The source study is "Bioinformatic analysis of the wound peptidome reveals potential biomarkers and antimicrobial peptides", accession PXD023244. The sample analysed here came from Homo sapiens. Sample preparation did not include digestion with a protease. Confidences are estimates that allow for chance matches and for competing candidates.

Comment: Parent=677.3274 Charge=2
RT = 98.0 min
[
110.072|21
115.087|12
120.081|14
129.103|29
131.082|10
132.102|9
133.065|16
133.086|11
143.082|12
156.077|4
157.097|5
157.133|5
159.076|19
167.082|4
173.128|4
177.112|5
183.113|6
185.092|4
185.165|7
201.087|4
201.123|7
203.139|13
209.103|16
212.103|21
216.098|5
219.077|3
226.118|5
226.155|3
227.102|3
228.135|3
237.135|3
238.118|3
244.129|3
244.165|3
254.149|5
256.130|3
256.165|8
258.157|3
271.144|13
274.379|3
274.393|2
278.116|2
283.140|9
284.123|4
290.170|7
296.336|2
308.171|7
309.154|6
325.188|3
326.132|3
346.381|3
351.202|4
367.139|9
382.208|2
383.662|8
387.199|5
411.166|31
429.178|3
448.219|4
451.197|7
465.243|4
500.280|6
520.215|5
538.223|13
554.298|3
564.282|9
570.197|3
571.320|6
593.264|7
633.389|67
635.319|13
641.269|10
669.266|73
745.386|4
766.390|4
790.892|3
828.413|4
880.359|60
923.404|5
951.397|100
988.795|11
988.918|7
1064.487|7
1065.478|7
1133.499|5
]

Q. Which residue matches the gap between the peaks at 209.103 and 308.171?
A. Taking the difference yields 99.068, in agreement with valine (V), residue mass 99.068.

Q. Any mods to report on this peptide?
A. None to report.

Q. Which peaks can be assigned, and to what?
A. 132.102 -> y1 +L; 203.139 -> y2 +A; 290.170 -> y3 +S; 209.103 -> b2 +AH; 308.171 -> b3 +V; 538.223 -> b5 +DD; 669.266 -> b6 +M; 383.662 -> b7^2+ +P; 880.359 -> b8 +N; 951.397 -> b9 +A; 1064.487 -> b10 +L; 520.215 -> b5-18; 326.132 -> b6-18^2+; 1133.499 -> b11-18; 641.269 -> a6; 923.404 -> a9; 283.140 -> internal-PNA; 110.072 -> immonium H

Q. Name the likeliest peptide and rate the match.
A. AHVDDMPNALSAL, probability 99%

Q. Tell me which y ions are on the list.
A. y1, y2 and y3.